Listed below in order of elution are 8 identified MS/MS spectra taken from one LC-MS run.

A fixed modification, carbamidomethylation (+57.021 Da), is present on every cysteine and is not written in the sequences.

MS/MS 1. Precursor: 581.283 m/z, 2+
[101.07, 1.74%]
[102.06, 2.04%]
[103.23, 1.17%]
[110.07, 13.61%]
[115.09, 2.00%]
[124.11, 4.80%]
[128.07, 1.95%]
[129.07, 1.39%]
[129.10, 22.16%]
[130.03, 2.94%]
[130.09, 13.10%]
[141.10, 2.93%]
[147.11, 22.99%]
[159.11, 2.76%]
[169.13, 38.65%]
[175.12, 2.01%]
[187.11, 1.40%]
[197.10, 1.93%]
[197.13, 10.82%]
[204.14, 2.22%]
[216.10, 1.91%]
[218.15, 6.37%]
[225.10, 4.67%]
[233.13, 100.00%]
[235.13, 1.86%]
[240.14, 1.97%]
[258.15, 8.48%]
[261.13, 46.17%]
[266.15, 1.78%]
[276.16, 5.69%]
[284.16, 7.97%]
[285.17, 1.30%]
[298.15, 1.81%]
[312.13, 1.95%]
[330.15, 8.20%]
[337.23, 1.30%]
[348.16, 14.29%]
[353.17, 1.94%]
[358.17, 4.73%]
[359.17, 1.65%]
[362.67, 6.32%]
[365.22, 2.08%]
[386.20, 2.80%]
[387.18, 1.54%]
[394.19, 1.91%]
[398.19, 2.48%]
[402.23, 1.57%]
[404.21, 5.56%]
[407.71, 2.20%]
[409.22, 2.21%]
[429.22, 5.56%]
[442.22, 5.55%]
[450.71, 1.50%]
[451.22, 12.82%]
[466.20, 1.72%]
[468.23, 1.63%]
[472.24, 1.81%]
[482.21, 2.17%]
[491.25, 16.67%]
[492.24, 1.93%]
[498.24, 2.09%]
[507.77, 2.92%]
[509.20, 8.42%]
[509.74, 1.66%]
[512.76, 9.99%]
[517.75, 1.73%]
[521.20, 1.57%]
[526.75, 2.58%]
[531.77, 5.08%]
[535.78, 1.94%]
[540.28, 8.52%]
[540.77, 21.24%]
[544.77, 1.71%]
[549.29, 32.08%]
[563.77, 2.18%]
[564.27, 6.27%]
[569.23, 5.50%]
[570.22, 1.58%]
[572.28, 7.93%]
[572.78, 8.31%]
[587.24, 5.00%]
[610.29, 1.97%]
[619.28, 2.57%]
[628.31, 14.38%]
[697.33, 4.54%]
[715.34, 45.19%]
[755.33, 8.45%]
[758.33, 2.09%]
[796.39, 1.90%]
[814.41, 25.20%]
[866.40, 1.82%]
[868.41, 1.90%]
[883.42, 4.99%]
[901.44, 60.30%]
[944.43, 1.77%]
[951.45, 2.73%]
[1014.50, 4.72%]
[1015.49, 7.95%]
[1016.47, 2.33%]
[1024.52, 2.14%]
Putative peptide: M(ox)LSVSHSQEK (99%)
Peak identities: immonium Q = 101.07, immonium E = 102.06, immonium H = 110.07, y1-H2O = 129.10, y1-NH3 = 130.09, y1 = 147.11, internal SV-CO = 159.11, internal SV = 187.11, internal SH-CO = 197.10, b2-CH4SO = 197.13, internal SQ = 216.10, internal SH = 225.10, a2 = 233.13, y2-H2O = 258.15, b2 = 261.13, y2 = 276.16, b3-CH4SO = 284.16, internal SHS = 312.13, b3-H2O = 330.15, b3 = 348.16, y6++ = 358.17, y3-H2O = 386.20, y3 = 404.21, y7++ = 407.71, b4-H2O = 429.22, y8-H2O++ = 442.22, y8++ = 451.22, y4 = 491.25, y9++ = 507.77, prec-CH4SO++ = 549.29, prec-H2O++ = 572.28, prec-NH3++ = 572.78, y5 = 628.31, y6-H2O = 697.33, y6 = 715.34, y7-H2O = 796.39, y7 = 814.41, b8-H2O = 868.41, y8-H2O = 883.42, y8 = 901.44

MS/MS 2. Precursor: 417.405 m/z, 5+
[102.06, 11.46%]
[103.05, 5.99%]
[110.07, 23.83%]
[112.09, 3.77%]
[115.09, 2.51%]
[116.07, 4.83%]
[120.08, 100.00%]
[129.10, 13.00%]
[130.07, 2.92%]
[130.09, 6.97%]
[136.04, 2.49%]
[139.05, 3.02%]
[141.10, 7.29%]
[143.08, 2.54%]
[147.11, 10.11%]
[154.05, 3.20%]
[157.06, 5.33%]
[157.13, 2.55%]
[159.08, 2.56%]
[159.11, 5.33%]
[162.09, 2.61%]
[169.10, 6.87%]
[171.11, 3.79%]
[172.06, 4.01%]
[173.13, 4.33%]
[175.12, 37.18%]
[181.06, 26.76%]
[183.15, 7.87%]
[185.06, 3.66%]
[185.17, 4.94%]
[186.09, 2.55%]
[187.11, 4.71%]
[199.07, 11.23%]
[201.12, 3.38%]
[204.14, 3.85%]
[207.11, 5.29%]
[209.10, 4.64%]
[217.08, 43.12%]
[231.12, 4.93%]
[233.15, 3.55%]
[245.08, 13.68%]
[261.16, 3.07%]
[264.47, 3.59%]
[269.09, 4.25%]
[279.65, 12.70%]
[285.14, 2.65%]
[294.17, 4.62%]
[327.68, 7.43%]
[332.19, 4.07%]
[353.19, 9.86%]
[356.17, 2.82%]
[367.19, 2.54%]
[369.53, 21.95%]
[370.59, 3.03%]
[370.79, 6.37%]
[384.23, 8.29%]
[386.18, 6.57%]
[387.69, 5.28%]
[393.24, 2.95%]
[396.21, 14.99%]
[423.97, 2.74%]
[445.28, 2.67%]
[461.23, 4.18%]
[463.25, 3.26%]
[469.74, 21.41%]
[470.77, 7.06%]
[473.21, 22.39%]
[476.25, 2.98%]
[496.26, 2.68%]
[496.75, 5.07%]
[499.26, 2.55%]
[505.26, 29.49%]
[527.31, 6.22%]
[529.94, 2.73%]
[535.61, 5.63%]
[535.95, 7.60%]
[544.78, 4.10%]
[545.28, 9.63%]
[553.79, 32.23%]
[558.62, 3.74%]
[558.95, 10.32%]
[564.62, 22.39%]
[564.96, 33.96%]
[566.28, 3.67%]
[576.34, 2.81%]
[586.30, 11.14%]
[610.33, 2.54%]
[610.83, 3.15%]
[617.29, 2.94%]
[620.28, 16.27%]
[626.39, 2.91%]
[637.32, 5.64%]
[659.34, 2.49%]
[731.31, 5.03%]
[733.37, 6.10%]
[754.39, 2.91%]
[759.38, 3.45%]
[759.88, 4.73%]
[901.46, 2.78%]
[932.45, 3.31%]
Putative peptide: DEFSGRGDLPAFHAHRDR (99%)
Peak identities: immonium E = 102.06, immonium H = 110.07, immonium R-NH3 = 112.09, immonium F = 120.08, internal PA-CO = 141.10, internal PA = 169.10, y1 = 175.12, internal HA = 209.10, a2 = 217.08, b2 = 245.08, y6+++ = 264.47, internal FH = 285.14, internal HR = 294.17, y5++ = 327.68, internal AFH = 356.17, y9+++ = 369.53, internal GRGD = 386.18, y6-NH3++ = 387.69, y6++ = 396.21, y7-NH3++ = 461.23, y7++ = 469.74, y8-H2O++ = 496.26, y8++ = 505.26, y14+++ = 535.61, y14+++ M+1 = 535.95, y9-H2O++ = 544.78, y9-NH3++ = 545.28, y9++ = 553.79, y15+++ = 564.62, y15+++ M+1 = 564.96, y4-NH3 = 566.28, y10++ = 610.33, y10++ M+1 = 610.83, y5-NH3 = 637.32, b7-H2O = 731.31

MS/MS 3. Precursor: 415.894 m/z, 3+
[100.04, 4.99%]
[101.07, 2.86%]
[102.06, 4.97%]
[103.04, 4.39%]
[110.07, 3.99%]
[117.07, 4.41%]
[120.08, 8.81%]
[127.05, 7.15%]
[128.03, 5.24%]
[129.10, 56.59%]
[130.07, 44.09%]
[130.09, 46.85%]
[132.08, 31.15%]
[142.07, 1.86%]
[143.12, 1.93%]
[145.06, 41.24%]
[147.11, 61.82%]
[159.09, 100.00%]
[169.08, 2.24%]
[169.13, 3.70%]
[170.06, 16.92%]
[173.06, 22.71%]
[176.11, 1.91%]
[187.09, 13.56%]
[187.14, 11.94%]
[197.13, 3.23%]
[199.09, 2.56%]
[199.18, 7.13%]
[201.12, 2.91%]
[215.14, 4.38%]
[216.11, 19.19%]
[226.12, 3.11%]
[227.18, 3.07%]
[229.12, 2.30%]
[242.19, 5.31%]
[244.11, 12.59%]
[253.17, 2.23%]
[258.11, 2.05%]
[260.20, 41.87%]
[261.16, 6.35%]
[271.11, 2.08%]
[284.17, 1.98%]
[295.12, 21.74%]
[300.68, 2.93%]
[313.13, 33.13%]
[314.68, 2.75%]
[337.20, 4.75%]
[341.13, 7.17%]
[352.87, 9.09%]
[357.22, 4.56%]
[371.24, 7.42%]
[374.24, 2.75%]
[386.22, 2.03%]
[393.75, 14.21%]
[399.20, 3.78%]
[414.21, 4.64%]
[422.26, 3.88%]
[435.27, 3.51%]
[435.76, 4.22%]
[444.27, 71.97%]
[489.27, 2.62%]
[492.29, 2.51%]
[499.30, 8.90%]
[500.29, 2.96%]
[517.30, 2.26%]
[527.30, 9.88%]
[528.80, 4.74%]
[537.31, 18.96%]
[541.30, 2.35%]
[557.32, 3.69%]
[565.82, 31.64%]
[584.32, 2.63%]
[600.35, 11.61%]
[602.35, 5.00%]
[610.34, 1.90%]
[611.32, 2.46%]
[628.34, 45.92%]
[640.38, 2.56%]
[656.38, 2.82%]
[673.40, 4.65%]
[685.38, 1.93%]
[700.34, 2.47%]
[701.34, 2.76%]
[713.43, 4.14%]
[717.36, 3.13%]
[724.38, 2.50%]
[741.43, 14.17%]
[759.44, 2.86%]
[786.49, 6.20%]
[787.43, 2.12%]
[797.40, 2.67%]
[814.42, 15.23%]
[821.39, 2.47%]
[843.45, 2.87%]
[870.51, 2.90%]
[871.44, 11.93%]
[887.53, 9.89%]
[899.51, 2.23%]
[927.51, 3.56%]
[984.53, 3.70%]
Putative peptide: N(deam)GWTLRQEIK (99%)
Peak identities: immonium Q = 101.07, immonium E = 102.06, y1-H2O = 129.10, y1-NH3 = 130.09, a2 = 145.06, y1 = 147.11, immonium W = 159.09, b2 = 173.06, internal TL-CO = 187.14, internal TL-H2O = 197.13, internal TL = 215.14, internal GW-CO = 216.11, y2-H2O = 242.19, internal GW = 244.11, internal QE = 258.11, y2 = 260.20, y5++ = 337.20, b3-H2O = 341.13, internal TLR = 371.24, y6++ = 393.75, internal RQE = 414.21, y7-H2O++ = 435.27, y7-NH3++ = 435.76, y7++ = 444.27, internal TLRQ = 499.30, y4 = 517.30, internal LRQE = 527.30, y8-NH3++ = 528.80, y8++ = 537.31, internal WTLR = 557.32, y9++ = 565.82, y5-NH3 = 656.38, y5 = 673.40, y6 = 786.49, y7-NH3 = 870.51, y7 = 887.53

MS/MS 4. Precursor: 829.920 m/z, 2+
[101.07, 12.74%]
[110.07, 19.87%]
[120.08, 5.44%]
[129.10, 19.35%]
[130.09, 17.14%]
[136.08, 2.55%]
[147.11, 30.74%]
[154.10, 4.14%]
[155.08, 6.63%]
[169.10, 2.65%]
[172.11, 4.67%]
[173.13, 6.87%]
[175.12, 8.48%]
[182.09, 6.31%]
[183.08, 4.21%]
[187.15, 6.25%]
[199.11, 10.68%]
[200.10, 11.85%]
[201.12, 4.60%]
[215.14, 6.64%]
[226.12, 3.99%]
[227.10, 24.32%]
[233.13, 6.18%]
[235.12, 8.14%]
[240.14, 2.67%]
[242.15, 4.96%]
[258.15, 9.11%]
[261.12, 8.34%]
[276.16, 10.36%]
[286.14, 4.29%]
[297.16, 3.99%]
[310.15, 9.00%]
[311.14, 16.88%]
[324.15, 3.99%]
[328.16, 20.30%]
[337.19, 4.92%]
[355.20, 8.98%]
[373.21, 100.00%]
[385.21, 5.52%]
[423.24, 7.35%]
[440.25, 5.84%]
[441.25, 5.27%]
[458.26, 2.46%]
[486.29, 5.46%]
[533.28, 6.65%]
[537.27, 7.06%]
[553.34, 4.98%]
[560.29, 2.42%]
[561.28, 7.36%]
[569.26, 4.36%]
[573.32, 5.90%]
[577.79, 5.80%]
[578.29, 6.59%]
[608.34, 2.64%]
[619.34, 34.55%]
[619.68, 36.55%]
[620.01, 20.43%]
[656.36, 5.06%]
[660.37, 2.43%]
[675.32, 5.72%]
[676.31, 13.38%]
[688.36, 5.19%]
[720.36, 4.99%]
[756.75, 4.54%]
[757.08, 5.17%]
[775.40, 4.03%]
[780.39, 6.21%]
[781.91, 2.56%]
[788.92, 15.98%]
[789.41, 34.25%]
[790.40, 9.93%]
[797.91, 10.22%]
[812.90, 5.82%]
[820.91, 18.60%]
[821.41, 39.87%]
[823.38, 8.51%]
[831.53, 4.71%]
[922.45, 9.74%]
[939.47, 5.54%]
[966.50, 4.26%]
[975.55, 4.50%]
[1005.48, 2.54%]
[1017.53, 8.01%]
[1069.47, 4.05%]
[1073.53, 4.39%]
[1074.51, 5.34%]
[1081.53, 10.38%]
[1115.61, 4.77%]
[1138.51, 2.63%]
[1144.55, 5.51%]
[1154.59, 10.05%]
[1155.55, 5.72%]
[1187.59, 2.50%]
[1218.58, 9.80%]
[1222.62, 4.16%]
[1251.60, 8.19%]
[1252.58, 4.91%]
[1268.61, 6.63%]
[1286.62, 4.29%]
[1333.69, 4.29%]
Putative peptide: QAQLHDFVM(ox)SLPEK (99%)
Peak identities: a1 = 101.07, immonium H = 110.07, immonium F = 120.08, y1-H2O = 129.10, y1-NH3 = 130.09, y1 = 147.11, a2 = 172.11, internal SL-CO = 173.13, b2-H2O = 182.09, b2-NH3 = 183.08, internal PE-CO = 199.11, b2 = 200.10, internal SL = 201.12, internal PE = 227.10, internal QL = 242.15, y2-H2O = 258.15, y2 = 276.16, b3-H2O = 310.15, b3-NH3 = 311.14, b3 = 328.16, y3-H2O = 355.20, y3 = 373.21, b4-H2O = 423.24, b4 = 441.25, y4 = 486.29, b5-H2O = 560.29, b5-NH3 = 561.28, y5 = 573.32, y6-CH4SO = 656.36, b6-H2O = 675.32, b6-NH3 = 676.31, y6 = 720.36, prec-CH4SO++ = 797.91, prec-H2O++ = 820.91, prec-NH3++ = 821.41, b7-NH3 = 823.38, b8-NH3 = 922.45, b8 = 939.47, y8 = 966.50, y9-CH4SO = 1017.53, b9-NH3 = 1069.47, y9 = 1081.53, y10-CH4SO = 1154.59, y10 = 1218.58, b11-CH4SO = 1222.62, b11-H2O = 1268.61, b11 = 1286.62

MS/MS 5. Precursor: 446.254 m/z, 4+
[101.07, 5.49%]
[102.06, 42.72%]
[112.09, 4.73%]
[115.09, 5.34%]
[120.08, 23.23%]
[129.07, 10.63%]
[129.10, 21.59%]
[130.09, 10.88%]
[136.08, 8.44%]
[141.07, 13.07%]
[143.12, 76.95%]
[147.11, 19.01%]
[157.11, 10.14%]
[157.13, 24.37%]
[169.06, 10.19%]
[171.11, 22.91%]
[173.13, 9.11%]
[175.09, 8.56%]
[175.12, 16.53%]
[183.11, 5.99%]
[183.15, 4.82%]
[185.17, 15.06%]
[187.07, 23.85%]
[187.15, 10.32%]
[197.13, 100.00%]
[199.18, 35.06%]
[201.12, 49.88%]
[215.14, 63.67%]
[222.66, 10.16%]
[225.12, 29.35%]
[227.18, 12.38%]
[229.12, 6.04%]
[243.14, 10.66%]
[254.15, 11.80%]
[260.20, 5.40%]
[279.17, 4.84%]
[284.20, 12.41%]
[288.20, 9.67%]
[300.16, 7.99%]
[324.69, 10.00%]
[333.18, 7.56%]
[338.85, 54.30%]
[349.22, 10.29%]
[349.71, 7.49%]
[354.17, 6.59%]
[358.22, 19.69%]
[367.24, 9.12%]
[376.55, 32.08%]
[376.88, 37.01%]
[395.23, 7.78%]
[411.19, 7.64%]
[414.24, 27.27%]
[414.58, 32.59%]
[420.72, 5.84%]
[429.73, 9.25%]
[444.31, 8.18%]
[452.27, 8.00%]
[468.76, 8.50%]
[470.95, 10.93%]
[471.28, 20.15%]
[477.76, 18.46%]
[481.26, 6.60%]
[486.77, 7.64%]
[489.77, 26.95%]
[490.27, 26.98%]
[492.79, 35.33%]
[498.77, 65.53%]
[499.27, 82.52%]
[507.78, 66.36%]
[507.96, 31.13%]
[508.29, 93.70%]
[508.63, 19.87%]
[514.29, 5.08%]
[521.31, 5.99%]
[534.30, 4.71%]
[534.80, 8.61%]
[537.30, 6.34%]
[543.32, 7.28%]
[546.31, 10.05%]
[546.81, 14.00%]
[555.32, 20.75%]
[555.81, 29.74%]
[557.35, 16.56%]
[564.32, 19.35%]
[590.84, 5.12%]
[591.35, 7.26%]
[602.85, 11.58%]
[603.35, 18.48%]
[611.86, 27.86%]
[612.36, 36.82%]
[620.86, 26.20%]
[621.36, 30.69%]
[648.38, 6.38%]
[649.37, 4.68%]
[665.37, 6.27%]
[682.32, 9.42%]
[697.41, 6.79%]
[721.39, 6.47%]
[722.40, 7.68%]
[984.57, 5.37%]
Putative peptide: ELEGILLPSDRDRLR (99%)
Peak identities: a1 = 102.06, immonium R-NH3 = 112.09, y1-H2O = 157.11, y1 = 175.12, a2 = 215.14, y3++ = 222.66, b2-H2O = 225.12, b2 = 243.14, internal GIL = 284.20, y2 = 288.20, internal LEG = 300.16, y8+++ = 338.85, y5-H2O++ = 349.22, y5-NH3++ = 349.71, b3-H2O = 354.17, y5++ = 358.22, y9+++ = 376.55, y9+++ M+1 = 376.88, b4-H2O = 411.19, y10+++ = 414.24, y10+++ M+1 = 414.58, y3 = 444.31, y12+++ = 470.95, y8-H2O++ = 498.77, y8-H2O++ M+1 = 499.27, y8++ = 507.78, y9-H2O++ = 555.32, y9++ = 564.32, y10-H2O++ = 611.86, y10-NH3++ = 612.36, y10++ = 620.86, y10++ M+1 = 621.36, y12-NH3++ = 697.41

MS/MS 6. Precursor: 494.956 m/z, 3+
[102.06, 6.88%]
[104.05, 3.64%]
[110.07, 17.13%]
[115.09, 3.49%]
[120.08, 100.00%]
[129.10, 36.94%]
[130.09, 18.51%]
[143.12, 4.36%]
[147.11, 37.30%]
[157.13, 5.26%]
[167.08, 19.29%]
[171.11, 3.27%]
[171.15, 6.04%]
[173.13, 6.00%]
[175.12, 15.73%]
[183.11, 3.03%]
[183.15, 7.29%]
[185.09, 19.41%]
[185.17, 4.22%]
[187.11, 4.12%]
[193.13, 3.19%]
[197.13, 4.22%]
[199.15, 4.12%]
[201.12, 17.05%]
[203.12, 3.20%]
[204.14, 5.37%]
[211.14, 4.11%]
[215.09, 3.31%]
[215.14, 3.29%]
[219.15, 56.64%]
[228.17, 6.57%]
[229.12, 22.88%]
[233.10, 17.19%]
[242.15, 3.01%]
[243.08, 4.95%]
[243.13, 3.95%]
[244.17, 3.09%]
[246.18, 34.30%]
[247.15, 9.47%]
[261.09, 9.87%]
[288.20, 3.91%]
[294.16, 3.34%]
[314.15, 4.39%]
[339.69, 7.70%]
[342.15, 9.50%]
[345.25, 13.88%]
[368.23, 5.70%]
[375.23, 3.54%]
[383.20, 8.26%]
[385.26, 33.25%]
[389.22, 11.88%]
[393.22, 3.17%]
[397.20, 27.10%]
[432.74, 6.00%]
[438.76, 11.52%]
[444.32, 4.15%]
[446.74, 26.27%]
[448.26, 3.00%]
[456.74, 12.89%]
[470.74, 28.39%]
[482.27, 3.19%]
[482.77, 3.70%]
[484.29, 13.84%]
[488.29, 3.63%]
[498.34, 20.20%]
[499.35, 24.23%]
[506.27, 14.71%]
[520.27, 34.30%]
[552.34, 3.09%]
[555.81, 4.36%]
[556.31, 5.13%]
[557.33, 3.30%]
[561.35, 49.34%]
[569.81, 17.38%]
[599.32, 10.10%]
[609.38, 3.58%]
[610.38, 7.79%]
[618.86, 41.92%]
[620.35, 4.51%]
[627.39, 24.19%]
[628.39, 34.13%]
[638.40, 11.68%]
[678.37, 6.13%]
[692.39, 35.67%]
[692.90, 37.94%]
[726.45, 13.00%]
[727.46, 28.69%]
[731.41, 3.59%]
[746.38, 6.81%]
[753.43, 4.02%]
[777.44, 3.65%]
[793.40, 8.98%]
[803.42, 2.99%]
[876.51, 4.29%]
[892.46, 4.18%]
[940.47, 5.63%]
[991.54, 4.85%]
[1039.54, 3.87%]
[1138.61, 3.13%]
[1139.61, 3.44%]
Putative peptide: VFDVRLN(deam)GHVVVK (99%)
Peak identities: immonium H = 110.07, immonium F = 120.08, y1-H2O = 129.10, y1-NH3 = 130.09, y1 = 147.11, y3++ = 173.13, a2 = 219.15, y2-H2O = 228.17, y2 = 246.18, b2 = 247.15, internal GHV = 294.16, y3 = 345.25, internal GHVV = 393.22, y4 = 444.32, internal DVRL = 484.29, b9++ = 520.27, y10++ = 561.35, b10++ = 569.81, y11++ = 618.86, y6 = 638.40, y12++ = 692.39, y12++ M+1 = 692.90, y7 = 753.43, b9 = 1039.54, b10 = 1138.61, b10 M+1 = 1139.61

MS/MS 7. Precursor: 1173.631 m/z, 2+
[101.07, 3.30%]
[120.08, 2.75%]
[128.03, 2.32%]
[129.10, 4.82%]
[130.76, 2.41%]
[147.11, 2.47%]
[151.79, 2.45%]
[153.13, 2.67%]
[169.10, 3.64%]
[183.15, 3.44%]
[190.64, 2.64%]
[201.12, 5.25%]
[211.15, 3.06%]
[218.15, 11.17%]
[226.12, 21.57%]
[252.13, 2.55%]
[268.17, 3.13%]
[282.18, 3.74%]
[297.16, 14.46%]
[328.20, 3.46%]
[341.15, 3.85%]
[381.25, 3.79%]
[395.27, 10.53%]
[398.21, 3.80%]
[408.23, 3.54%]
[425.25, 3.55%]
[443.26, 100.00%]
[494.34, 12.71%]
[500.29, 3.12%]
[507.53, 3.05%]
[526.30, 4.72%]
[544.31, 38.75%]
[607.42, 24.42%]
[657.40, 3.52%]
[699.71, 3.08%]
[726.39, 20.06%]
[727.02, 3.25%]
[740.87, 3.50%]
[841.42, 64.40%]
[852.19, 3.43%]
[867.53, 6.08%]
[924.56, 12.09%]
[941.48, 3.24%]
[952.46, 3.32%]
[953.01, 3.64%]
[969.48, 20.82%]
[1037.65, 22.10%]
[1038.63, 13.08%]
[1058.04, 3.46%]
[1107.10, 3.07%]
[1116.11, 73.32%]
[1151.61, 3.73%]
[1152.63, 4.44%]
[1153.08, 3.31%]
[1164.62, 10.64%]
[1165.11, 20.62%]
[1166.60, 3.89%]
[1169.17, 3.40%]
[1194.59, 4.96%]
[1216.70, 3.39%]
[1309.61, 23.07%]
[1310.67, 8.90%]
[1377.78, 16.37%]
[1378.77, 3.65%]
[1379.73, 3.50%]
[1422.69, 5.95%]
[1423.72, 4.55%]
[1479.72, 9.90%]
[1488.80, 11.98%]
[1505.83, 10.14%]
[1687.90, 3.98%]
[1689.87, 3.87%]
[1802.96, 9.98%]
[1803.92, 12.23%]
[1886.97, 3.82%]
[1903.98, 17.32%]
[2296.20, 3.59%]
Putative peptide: N(deam)LRVNAGDQPGADLGPLITPQAK (95%); or NLRVN(deam)AGDQPGADLGPLITPQAK (5%)
Peak identities for the leading candidate: immonium Q = 101.07, y1-H2O = 129.10, y1 = 147.11, internal PL-CO = 183.15, a2 = 201.12, internal PL = 211.15, y2 = 218.15, internal QP = 226.12, internal LGP = 268.17, internal PQA = 297.16, y3-H2O = 328.20, internal LGPL = 381.25, internal TPQA = 398.21, y4-H2O = 425.25, y4 = 443.26, y5-H2O = 526.30, y5 = 544.31, y6 = 657.40, b7 = 726.39, b8 = 841.42, y8 = 867.53, y9 = 924.56, a9 = 941.48, b9-NH3 = 952.46, b9 = 969.48, y10 = 1037.65, y22-H2O++ = 1107.10, y22++ = 1116.11, prec-H2O++ = 1164.62, prec-NH3++ = 1165.11, a12 = 1166.60, b12 = 1194.59, b13 = 1309.61, y14 = 1377.78, b14 = 1422.69, b15 = 1479.72, y15-NH3 = 1488.80, y15 = 1505.83, b17 = 1689.87, b18 = 1802.96, b19-NH3 = 1886.97, b19 = 1903.98

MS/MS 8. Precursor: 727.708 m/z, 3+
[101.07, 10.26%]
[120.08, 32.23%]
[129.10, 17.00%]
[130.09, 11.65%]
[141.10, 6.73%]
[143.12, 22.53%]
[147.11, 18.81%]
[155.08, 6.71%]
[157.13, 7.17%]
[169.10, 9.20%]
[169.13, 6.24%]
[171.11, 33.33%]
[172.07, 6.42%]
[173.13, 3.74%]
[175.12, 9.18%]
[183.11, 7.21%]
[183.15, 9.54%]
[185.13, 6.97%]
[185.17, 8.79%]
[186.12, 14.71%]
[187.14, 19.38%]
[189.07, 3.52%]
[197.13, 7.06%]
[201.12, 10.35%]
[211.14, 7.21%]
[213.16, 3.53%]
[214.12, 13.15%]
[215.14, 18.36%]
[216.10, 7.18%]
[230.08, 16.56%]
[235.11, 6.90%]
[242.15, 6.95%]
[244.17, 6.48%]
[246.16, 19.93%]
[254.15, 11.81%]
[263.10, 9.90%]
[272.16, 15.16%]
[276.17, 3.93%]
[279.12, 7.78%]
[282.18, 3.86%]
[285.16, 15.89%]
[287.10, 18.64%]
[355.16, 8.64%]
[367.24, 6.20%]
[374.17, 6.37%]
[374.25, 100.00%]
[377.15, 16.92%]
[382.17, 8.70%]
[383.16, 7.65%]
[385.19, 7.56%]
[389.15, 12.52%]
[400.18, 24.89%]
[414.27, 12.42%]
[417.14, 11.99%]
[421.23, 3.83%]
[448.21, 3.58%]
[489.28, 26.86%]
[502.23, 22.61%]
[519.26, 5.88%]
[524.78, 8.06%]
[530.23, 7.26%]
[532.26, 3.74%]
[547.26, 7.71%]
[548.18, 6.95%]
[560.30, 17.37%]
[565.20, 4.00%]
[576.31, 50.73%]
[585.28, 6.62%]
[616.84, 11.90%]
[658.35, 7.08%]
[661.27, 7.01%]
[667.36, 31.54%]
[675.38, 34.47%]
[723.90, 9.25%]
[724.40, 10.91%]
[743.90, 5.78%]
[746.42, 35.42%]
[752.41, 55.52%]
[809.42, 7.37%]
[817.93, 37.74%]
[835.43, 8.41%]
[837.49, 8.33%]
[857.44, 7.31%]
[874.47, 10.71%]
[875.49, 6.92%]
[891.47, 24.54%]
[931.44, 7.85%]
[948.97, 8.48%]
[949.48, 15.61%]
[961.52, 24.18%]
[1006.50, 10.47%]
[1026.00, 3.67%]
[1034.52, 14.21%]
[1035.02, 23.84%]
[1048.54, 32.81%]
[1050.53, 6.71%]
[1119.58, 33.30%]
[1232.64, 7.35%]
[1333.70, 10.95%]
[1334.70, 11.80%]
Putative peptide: LGNDFMGITLASSQAVSN(deam)ARK (99%)
Peak identities: immonium Q = 101.07, immonium F = 120.08, y1-H2O = 129.10, y1-NH3 = 130.09, a2 = 143.12, y1 = 147.11, internal LA-CO = 157.13, b2 = 171.11, internal GN = 172.07, internal LA = 185.13, internal IT-CO = 187.14, internal MG = 189.07, internal IT-H2O = 197.13, internal IT = 215.14, internal SQ = 216.10, internal ND = 230.08, internal DF-CO = 235.11, internal GIT-H2O = 254.15, internal DF = 263.10, internal GIT = 272.16, internal FM = 279.12, b3 = 285.16, internal GND = 287.10, y3 = 374.25, internal NDF = 377.15, b4-H2O = 382.17, b4-NH3 = 383.16, b4 = 400.18, y4 = 489.28, a5 = 519.26, y10++ = 524.78, b5-NH3 = 530.23, b5 = 547.26, y11++ = 560.30, y5 = 576.31, y12++ = 616.84, y6-NH3 = 658.35, b6-NH3 = 661.27, y13++ = 667.36, y6 = 675.38, y14++ = 723.90, y14++ M+1 = 724.40, y15-NH3++ = 743.90, y7 = 746.42, y15++ = 752.41, y16-NH3++ = 809.42, y16++ = 817.93, y8-NH3 = 857.44, y8 = 874.47, y17++ = 891.47, b9-H2O = 931.44, y18++ = 948.97, y18++ M+1 = 949.48, y9 = 961.52, y20-NH3++ = 1026.00, y20++ = 1034.52, y20++ M+1 = 1035.02, y10 = 1048.54, y11 = 1119.58, y12 = 1232.64, y13 = 1333.70, y13 M+1 = 1334.70

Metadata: Origin (species): Homo sapiens. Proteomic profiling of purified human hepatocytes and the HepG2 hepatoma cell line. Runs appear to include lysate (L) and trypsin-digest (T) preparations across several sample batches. The sample: method: Q Exactive, LC-MS/MS. Protease for the digest: trypsin. Fragmentation by HCD.